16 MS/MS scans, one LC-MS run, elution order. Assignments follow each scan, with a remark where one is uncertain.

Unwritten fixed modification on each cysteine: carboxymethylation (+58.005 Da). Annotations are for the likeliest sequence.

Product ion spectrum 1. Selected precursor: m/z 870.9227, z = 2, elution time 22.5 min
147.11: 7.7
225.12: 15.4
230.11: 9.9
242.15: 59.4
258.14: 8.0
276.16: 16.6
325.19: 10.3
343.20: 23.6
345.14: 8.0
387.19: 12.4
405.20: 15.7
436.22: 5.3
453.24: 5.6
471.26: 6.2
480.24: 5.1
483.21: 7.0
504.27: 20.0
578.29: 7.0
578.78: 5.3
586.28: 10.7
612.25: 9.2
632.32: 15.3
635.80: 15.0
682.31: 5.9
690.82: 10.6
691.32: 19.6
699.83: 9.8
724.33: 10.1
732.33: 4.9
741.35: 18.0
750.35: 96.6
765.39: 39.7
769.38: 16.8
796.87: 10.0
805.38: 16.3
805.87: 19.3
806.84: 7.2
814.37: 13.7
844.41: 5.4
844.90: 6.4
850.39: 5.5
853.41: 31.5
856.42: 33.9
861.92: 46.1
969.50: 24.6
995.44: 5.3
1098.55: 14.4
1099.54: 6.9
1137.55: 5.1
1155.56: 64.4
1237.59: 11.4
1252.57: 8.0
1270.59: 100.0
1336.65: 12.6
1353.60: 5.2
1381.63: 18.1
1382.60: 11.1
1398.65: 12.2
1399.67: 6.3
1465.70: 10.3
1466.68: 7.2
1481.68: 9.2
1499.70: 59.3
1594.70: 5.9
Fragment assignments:
m/z 147.11: y1
m/z 276.16: y2
m/z 405.20: y3
m/z 1398.65: y11
m/z 699.83: y11^2+
m/z 1499.70: y12
m/z 750.35: y12^2+
m/z 242.15: b2
m/z 343.20: b3
m/z 732.33: b6
m/z 1336.65: b11
m/z 1465.70: b12
m/z 1594.70: b13
m/z 258.14: y2-18
m/z 387.19: y3-18
m/z 1381.63: y11-17
m/z 690.82: y11-18^2+
m/z 691.32: y11-17^2+
m/z 1481.68: y12-18
m/z 741.35: y12-18^2+
m/z 225.12: b2-17
m/z 325.19: b3-18
m/z 724.33: b12-18^2+
m/z 861.92: precursor-18^2+
Peptide candidates:
  QLTDCISEFLKEEK 60%
  LQTDCISEFLKEEK 30%
Precursor neutral mass: 1739.831 Da

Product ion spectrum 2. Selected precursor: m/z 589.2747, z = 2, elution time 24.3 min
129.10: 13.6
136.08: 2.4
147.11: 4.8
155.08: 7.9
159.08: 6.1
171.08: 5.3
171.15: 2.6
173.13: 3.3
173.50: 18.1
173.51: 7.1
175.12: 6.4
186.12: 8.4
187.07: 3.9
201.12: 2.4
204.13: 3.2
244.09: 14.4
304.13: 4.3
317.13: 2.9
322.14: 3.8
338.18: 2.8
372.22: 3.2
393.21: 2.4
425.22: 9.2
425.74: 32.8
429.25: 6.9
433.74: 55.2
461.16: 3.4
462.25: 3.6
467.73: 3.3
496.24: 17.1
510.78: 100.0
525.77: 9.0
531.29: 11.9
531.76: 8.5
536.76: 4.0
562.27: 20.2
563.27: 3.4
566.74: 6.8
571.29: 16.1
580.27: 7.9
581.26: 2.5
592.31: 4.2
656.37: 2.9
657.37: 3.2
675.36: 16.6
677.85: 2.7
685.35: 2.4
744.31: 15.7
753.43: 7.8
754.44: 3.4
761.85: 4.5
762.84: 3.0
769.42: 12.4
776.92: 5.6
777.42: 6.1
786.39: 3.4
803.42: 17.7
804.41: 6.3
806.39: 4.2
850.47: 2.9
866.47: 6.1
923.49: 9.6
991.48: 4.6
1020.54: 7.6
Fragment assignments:
m/z 175.12: y1
m/z 338.18: y2
m/z 425.22: y3
m/z 562.27: y4
m/z 675.36: y5
m/z 803.42: y6
m/z 467.73: y7^2+
m/z 991.48: y8
m/z 496.24: y8^2+
m/z 531.76: y9^2+
m/z 187.07: b2
m/z 244.09: b3
m/z 786.39: y6-17
m/z 393.21: y6-18^2+
m/z 159.08: a2
m/z 580.27: precursor-18^2+
m/z 317.13: internal-GMQ
m/z 136.08: imm Y
Peptide candidates:
  DAGMQLHSYR 99%
Precursor neutral mass: 1176.535 Da

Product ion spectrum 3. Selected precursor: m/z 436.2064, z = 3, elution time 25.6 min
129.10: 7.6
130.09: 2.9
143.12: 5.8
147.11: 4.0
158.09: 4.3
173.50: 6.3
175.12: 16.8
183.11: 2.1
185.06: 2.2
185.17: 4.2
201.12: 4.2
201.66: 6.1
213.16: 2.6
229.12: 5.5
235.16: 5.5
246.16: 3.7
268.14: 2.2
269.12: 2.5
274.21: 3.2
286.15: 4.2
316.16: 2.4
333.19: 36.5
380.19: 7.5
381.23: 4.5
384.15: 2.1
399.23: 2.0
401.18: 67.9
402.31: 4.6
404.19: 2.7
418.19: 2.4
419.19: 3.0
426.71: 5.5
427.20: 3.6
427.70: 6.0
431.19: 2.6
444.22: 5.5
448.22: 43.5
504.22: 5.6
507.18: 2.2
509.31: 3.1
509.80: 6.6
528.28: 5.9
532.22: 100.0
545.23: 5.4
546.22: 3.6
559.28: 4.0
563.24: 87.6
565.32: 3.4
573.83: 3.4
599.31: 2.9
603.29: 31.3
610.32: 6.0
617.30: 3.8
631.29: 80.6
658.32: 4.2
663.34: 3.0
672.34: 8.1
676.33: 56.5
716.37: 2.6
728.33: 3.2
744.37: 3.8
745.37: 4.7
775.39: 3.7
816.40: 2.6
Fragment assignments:
m/z 175.12: y1
m/z 246.16: y2
m/z 333.19: y3
m/z 448.22: y4
m/z 563.24: y5
m/z 676.33: y6
m/z 775.39: y7
m/z 286.15: b2
m/z 401.18: b3
m/z 532.22: b4
m/z 631.29: b5
m/z 744.37: b6
m/z 158.09: y1-17
m/z 316.16: y3-17
m/z 431.19: y4-17
m/z 545.23: y5-18
m/z 546.22: y5-17
m/z 658.32: y6-18
m/z 268.14: b2-18
m/z 269.12: b2-17
m/z 384.15: b3-17
m/z 504.22: a4
m/z 603.29: a5
m/z 716.37: a6
m/z 185.17: internal-VL-28
m/z 201.12: internal-LD-28
m/z 213.16: internal-VL
m/z 229.12: internal-LD
Peptide candidates:
  REDMVLDDSAR 99%
Precursor neutral mass: 1305.597 Da

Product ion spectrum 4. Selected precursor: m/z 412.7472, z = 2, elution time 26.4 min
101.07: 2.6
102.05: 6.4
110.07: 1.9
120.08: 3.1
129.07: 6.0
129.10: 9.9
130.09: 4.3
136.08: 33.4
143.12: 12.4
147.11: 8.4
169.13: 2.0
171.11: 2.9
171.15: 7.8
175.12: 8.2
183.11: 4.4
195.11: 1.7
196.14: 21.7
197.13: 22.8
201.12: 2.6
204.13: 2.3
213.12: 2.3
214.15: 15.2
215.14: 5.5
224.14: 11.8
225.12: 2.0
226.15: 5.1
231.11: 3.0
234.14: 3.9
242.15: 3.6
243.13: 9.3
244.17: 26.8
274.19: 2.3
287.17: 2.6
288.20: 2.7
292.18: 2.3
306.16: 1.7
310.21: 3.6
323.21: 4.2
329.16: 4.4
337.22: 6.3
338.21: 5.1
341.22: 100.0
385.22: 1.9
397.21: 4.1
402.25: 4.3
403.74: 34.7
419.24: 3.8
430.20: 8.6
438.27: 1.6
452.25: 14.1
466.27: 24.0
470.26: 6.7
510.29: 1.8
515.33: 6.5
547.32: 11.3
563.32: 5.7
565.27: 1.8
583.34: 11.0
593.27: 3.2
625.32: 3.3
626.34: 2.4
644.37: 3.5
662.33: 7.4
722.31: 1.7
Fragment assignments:
m/z 147.11: y1
m/z 244.17: y2
m/z 341.22: y3
m/z 470.26: y4
m/z 583.34: y5
m/z 292.18: y5^2+
m/z 242.15: b2
m/z 129.10: y1-18
m/z 130.09: y1-17
m/z 226.15: y2-18
m/z 323.21: y3-18
m/z 452.25: y4-18
m/z 224.14: b2-18
m/z 225.12: b2-17
m/z 337.22: b3-18
m/z 338.21: b3-17
m/z 466.27: b4-18
m/z 563.32: b5-18
m/z 101.07: a1
m/z 214.15: a2
m/z 403.74: precursor-18^2+
m/z 195.11: internal-PP
m/z 215.14: internal-IE-28
m/z 243.13: internal-IE
m/z 102.05: imm E
Peptide candidates:
  QIIEPPK 99%
Precursor neutral mass: 823.480 Da

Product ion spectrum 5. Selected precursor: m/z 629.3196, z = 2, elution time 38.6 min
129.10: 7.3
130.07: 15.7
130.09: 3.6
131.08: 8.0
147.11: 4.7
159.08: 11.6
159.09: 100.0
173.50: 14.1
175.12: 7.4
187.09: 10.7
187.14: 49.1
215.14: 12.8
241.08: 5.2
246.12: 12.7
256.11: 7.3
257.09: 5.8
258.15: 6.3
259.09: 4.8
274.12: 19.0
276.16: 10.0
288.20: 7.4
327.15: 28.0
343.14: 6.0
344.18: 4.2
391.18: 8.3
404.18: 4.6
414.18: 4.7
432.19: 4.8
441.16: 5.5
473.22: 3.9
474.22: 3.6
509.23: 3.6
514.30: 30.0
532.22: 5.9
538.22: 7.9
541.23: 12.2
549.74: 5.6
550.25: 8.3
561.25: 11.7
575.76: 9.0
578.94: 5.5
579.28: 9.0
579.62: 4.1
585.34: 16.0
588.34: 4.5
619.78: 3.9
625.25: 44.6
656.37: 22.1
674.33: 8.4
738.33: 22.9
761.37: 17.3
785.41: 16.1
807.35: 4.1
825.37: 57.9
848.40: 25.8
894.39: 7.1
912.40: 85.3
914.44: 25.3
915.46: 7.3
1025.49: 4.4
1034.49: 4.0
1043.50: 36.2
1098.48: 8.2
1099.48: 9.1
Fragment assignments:
m/z 175.12: y1
m/z 288.20: y2
m/z 514.30: y4
m/z 585.34: y5
m/z 656.37: y6
m/z 785.41: y7
m/z 1043.50: y9
m/z 215.14: b2
m/z 344.18: b3
m/z 473.22: b4
m/z 1025.49: y9-18
m/z 187.14: a2
Peptide candidates:
  TIEEEAAPEIR 99%
Precursor neutral mass: 1256.625 Da
Another precursor seems to contribute: ASWSSLSM(ox)DEK/2 at m/z 628.78, with y1 147.11, b2 159.08, y2 276.16, y3 391.18, b4 432.19, y4 538.22, y5 625.25, y6 738.33, y7 825.37, y8 912.40, y9 1098.48

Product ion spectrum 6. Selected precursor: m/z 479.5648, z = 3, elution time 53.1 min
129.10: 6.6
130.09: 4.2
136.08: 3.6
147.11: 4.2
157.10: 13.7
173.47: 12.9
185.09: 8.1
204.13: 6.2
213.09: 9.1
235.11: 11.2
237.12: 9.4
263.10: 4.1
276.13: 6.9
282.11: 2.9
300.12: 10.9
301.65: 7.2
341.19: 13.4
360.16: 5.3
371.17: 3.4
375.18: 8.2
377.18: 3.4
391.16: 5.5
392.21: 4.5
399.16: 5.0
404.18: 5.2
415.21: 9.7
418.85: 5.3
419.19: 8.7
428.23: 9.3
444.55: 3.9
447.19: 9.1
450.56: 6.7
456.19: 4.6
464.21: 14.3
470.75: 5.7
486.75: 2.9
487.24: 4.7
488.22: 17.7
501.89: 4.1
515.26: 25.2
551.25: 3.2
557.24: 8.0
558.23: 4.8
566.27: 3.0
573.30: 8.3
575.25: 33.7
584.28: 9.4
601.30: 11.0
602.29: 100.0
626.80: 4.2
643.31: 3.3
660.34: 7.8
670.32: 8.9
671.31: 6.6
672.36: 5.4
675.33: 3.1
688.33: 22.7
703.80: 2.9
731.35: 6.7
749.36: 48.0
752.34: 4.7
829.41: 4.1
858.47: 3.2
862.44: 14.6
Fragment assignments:
m/z 147.11: y1
m/z 204.13: y2
m/z 341.19: y3
m/z 428.23: y4
m/z 515.26: y5
m/z 602.29: y6
m/z 301.65: y6^2+
m/z 749.36: y7
m/z 375.18: y7^2+
m/z 862.44: y8
m/z 626.80: y11^2+
m/z 675.33: y12^2+
m/z 450.56: y12^3+
m/z 185.09: b2
m/z 300.12: b3
m/z 447.19: b4
m/z 575.25: b5
m/z 688.33: b6
m/z 129.10: y1-18
m/z 130.09: y1-17
m/z 584.28: y6-18
m/z 731.35: y7-18
m/z 486.75: y9-18^2+
m/z 487.24: y9-17^2+
m/z 282.11: b3-18
m/z 557.24: b5-18
m/z 670.32: b6-18
m/z 157.10: a2
m/z 419.19: a4
m/z 660.34: a6
m/z 213.09: internal-PD
m/z 235.11: internal-FS
m/z 263.10: internal-DF
m/z 276.13: internal-FQ
m/z 360.16: internal-PDF
m/z 391.16: internal-DFQ
m/z 399.16: internal-SSSH
m/z 488.22: internal-PDFQ
m/z 601.30: internal-PDFQL
Peptide candidates:
  SPDFQLFSSSHGK 99%
Precursor neutral mass: 1435.673 Da

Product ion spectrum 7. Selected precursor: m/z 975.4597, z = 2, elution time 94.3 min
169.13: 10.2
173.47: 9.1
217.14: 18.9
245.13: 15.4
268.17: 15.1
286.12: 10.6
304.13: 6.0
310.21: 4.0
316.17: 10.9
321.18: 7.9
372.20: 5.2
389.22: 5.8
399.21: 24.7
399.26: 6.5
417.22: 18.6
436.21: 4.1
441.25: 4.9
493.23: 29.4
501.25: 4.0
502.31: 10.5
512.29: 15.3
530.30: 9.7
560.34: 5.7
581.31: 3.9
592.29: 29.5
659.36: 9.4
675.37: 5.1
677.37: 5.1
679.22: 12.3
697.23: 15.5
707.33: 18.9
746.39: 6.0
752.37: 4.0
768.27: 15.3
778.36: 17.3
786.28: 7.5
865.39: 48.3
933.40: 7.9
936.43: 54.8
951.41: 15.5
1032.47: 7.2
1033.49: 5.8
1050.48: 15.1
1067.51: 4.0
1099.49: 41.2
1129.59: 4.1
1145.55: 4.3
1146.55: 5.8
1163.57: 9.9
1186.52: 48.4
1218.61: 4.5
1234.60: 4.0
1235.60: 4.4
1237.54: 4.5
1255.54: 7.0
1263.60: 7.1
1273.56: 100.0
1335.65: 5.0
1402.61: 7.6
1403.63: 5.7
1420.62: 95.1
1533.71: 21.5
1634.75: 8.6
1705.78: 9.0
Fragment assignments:
m/z 321.18: y3
m/z 436.21: y4
m/z 493.23: y5
m/z 592.29: y6
m/z 707.33: y7
m/z 778.36: y8
m/z 865.39: y9
m/z 936.43: y10
m/z 1099.49: y11
m/z 1186.52: y12
m/z 1273.56: y13
m/z 1420.62: y14
m/z 1533.71: y15
m/z 1634.75: y16
m/z 245.13: b2
m/z 316.17: b3
m/z 417.22: b4
m/z 530.30: b5
m/z 677.37: b6
m/z 1255.54: y13-18
m/z 1402.61: y14-18
m/z 399.21: b4-18
m/z 512.29: b5-18
m/z 659.36: b6-18
m/z 746.39: b7-18
m/z 217.14: a2
m/z 389.22: a4
m/z 502.31: a5
m/z 286.12: internal-MAT-18
m/z 304.13: internal-MAT
Peptide candidates:
  LMATLFSSYASADVGDSSK 99%
Precursor neutral mass: 1948.905 Da

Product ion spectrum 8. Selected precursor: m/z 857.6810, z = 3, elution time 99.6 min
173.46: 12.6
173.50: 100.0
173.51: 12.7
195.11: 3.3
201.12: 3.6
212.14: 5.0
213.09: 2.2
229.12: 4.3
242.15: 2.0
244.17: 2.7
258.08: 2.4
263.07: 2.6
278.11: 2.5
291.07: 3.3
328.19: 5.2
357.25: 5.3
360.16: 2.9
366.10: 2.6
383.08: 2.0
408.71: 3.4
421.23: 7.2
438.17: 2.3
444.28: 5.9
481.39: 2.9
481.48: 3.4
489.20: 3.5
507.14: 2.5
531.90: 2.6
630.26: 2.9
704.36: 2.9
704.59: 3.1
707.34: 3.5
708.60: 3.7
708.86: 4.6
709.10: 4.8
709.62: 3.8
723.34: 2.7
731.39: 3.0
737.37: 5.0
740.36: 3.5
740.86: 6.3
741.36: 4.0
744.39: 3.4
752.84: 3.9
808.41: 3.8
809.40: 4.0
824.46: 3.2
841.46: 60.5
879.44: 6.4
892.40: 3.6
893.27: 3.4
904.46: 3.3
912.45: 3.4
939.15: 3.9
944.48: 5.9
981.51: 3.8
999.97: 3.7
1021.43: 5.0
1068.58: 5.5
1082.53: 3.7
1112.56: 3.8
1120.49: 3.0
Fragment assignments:
m/z 357.25: y3
m/z 444.28: y4
m/z 744.39: y6
m/z 841.46: y7
m/z 421.23: y7^2+
m/z 1068.58: y9
m/z 291.07: b2
m/z 507.14: b4
m/z 893.27: b7
m/z 263.07: a2
Peptide candidates:
  CESEEQEDGGGCYNIPNWSPLK 90%
Precursor neutral mass: 2570.021 Da

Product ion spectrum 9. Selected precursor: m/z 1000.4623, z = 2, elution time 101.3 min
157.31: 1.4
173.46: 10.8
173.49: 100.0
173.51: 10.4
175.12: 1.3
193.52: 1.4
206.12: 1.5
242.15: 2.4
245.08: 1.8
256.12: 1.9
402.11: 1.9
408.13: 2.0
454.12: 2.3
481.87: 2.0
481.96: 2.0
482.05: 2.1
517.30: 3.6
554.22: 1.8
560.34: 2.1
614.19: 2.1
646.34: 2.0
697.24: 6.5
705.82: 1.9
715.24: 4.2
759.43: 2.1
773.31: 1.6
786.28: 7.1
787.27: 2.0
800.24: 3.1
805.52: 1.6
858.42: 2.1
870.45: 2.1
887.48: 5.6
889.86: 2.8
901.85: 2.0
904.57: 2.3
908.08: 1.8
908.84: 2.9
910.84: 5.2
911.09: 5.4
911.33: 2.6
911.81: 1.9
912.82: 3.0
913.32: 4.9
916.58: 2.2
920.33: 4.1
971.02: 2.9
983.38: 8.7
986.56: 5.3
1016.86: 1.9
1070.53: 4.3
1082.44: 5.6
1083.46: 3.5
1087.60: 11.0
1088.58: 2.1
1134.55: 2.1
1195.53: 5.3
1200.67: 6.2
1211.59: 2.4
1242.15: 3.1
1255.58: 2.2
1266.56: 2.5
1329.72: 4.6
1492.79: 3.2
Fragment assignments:
m/z 517.30: y5
m/z 646.34: y6
m/z 759.43: y7
m/z 887.48: y8
m/z 986.56: y9
m/z 1087.60: y10
m/z 1200.67: y11
m/z 1329.72: y12
m/z 1492.79: y13
m/z 800.24: b7
m/z 913.32: b8
m/z 870.45: y8-17
Peptide candidates:
  SDSGCYELTVQLEGLEAK 99%
Precursor neutral mass: 1998.910 Da

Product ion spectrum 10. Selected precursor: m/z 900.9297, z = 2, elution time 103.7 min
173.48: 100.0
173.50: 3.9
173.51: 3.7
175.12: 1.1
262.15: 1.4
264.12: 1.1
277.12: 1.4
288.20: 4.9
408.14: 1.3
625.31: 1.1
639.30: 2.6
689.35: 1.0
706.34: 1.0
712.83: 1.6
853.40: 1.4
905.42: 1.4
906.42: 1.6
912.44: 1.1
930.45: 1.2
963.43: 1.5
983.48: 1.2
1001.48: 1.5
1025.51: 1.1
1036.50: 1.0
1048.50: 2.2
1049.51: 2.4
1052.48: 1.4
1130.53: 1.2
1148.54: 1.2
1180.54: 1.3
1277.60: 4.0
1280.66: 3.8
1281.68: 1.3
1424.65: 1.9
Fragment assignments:
m/z 264.12: y3
m/z 930.45: b8
m/z 1001.48: b9
m/z 1148.54: b10
m/z 1277.60: b11
m/z 639.30: b11^2+
m/z 1424.65: b12
m/z 712.83: b12^2+
m/z 853.40: y8-18
m/z 912.44: b8-18
m/z 983.48: b9-18
m/z 1130.53: b10-18
Peptide candidates:
  ELAEEKETAFEFLSSA 90%
Precursor neutral mass: 1799.845 Da

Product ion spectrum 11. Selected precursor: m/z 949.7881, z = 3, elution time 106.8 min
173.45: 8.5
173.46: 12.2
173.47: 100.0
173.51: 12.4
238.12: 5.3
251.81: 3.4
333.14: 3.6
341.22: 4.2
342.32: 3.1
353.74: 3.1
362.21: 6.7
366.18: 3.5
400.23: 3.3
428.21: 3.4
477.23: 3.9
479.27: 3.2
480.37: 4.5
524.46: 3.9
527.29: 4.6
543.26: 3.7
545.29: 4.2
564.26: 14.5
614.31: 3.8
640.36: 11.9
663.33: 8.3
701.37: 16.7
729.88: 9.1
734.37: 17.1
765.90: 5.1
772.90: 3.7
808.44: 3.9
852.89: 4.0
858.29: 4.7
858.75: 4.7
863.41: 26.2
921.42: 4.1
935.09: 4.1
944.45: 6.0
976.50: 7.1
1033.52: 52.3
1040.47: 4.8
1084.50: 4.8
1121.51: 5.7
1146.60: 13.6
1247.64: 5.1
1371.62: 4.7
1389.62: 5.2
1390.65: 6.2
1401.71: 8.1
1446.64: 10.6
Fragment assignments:
m/z 362.21: y4
m/z 477.23: y5
m/z 564.26: y6
m/z 663.33: y7
m/z 734.37: y8
m/z 863.41: y9
m/z 976.50: y10
m/z 1033.52: y11
m/z 1146.60: y12
m/z 1247.64: y13
m/z 1401.71: y15
m/z 701.37: y15^2+
m/z 729.88: y16^2+
m/z 640.36: b7
m/z 1389.62: b14
m/z 1446.64: b15
m/z 808.44: b9-18
m/z 1084.50: b11-18
m/z 1371.62: b14-18
Peptide candidates:
  VGEAGLLSVDCSEAGPGTLGLEAVSDSGAK 90%
Precursor neutral mass: 2846.342 Da

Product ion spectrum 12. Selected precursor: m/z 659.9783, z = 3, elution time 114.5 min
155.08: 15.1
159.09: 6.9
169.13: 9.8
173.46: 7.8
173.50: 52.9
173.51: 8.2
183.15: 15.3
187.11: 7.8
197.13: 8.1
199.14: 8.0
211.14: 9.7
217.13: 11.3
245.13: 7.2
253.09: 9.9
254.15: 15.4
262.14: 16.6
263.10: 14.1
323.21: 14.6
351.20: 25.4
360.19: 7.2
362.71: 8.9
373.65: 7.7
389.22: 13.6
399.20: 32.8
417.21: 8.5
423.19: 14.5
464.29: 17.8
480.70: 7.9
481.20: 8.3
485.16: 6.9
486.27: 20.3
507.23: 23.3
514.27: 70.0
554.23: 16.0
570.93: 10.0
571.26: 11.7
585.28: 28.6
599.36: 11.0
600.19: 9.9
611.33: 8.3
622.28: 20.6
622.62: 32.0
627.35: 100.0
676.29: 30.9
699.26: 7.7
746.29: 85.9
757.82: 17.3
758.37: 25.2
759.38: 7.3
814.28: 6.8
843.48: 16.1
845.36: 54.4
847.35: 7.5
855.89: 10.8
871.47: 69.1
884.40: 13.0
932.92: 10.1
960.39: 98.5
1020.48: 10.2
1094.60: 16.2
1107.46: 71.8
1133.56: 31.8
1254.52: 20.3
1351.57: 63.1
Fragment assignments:
m/z 262.14: y2
m/z 399.20: y3
m/z 585.28: y4
m/z 746.29: y5
m/z 373.65: y5^2+
m/z 845.36: y6
m/z 423.19: y6^2+
m/z 960.39: y7
m/z 480.70: y7^2+
m/z 1107.46: y8
m/z 554.23: y8^2+
m/z 1254.52: y9
m/z 1351.57: y10
m/z 676.29: y10^2+
m/z 757.82: y11^2+
m/z 855.89: y13^2+
m/z 570.93: y13^3+
m/z 884.40: y14^2+
m/z 932.92: y15^2+
m/z 622.28: y15^3+
m/z 211.14: b2
m/z 464.29: b5
m/z 627.35: b6
m/z 871.47: b8
m/z 1133.56: b10
m/z 183.15: a2
m/z 599.36: a6
m/z 843.48: a8
m/z 155.08: internal-PG
m/z 169.13: internal-PV-28
m/z 197.13: internal-PV
m/z 217.13: internal-PF-28
m/z 245.13: internal-PF
m/z 253.09: internal-HD
m/z 254.15: internal-GPV
m/z 263.10: internal-FD
m/z 351.20: internal-PGPV
m/z 360.19: internal-PVY
m/z 417.21: internal-GPVY
m/z 485.16: internal-CWH
m/z 507.23: internal-PFFD
m/z 514.27: internal-PGPVY
m/z 600.19: internal-CWHD
m/z 159.09: imm W
m/z 481.20: y7^2+ 13C
m/z 571.26: y13^3+ 13C
m/z 622.62: y15^3+ 13C
Peptide candidates:
  LPGPVYPFFDVCWHDK 99%
Precursor neutral mass: 1976.913 Da

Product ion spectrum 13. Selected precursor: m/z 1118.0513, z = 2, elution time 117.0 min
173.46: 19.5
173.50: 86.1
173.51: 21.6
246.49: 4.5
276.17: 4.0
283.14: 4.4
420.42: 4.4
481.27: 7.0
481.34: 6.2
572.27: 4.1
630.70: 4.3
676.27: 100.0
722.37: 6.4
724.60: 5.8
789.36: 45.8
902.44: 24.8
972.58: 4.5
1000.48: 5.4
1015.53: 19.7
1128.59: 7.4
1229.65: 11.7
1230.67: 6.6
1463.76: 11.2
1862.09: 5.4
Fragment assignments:
m/z 676.27: y5
m/z 789.36: y6
m/z 902.44: y7
m/z 1015.53: y8
m/z 1229.65: y10
m/z 1463.76: y12
Peptide candidates:
  ANIENTESFTLLIIPECNR 90%
Precursor neutral mass: 2234.088 Da

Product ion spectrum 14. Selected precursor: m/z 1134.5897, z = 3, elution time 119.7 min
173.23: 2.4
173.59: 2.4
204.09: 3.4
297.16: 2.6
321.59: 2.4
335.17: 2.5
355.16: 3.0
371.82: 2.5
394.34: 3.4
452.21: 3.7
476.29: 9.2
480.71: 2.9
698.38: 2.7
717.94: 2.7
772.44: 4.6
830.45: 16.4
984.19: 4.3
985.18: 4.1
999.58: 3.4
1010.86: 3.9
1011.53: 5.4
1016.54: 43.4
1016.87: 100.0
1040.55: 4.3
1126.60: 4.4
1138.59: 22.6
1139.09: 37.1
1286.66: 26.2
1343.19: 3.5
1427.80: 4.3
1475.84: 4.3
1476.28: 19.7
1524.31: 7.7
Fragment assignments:
m/z 999.58: y9
m/z 1138.59: y21^2+
m/z 1286.66: y25^2+
m/z 1343.19: y26^2+
m/z 1524.31: y30^2+
m/z 355.16: b4
m/z 452.21: b5
m/z 830.45: b9
m/z 1126.60: b13
m/z 297.16: internal-PAGA
m/z 476.29: internal-PPPAL
m/z 1139.09: y21^2+ 13C
Peptide candidates:
  GPEAPPPALPAGAPPPCTAVTSDHLNSLLGNILR 60%
Precursor neutral mass: 3400.747 Da

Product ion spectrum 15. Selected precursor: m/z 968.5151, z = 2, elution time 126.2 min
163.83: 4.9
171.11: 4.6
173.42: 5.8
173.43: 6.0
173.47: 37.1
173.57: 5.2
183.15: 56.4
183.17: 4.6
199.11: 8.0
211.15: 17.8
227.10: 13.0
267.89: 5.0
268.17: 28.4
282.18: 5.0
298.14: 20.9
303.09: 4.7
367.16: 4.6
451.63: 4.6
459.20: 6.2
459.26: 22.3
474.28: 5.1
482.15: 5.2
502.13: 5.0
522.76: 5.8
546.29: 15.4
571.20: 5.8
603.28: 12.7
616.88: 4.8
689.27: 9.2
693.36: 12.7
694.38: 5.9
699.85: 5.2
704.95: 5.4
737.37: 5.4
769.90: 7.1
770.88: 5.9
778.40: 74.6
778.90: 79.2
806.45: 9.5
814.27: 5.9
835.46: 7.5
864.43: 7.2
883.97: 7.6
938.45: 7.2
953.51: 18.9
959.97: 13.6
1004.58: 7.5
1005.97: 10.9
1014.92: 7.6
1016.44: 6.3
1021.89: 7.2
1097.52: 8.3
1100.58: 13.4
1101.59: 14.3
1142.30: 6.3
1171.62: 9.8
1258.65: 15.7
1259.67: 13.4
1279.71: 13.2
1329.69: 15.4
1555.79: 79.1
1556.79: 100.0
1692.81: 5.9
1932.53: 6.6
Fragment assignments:
m/z 459.26: y4
m/z 546.29: y5
m/z 693.36: y6
m/z 806.45: y7
m/z 953.51: y8
m/z 1100.58: y9
m/z 1171.62: y10
m/z 1258.65: y11
m/z 1329.69: y12
m/z 1555.79: y14
m/z 778.40: y14^2+
m/z 171.11: b2
m/z 268.17: b3
m/z 183.15: internal-PI-28
m/z 199.11: internal-PT
m/z 211.15: internal-PI
m/z 227.10: internal-PE
m/z 298.14: internal-PEA
m/z 603.28: internal-PEASAF
m/z 778.90: y14^2+ 13C
m/z 1101.59: y9 13C
m/z 1556.79: y14 13C
Peptide candidates:
  AVPIPEASAFFIFSPTNK 99%
Precursor neutral mass: 1935.016 Da

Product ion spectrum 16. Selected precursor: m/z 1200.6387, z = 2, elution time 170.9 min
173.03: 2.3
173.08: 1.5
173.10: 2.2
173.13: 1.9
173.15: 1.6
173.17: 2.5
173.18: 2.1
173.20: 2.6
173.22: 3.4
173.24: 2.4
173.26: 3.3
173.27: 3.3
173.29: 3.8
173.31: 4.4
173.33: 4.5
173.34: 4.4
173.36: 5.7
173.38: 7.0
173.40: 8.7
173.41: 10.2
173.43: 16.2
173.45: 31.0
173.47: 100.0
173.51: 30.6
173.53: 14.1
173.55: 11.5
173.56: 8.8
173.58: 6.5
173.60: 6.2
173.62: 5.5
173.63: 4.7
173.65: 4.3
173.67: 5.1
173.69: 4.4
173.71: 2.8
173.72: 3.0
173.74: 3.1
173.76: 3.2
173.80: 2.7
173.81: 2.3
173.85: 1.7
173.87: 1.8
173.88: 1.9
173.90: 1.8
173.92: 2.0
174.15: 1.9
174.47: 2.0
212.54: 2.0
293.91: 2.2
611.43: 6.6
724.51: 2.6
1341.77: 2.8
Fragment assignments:
m/z 611.43: y5
m/z 724.51: y6
m/z 1341.77: y13
Peptide candidates:
  CDITVLQEVVDSTGSAIPLLLR 60%
Precursor neutral mass: 2399.263 Da

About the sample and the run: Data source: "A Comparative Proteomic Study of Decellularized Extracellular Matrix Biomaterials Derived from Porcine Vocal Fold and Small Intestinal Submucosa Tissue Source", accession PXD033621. Material from Sus scrofa was analysed. Sample conditions: material: vocal fold; treatment: native (not decellularized). The digestion used trypsin. Instrument for these spectra: Orbitrap Fusion.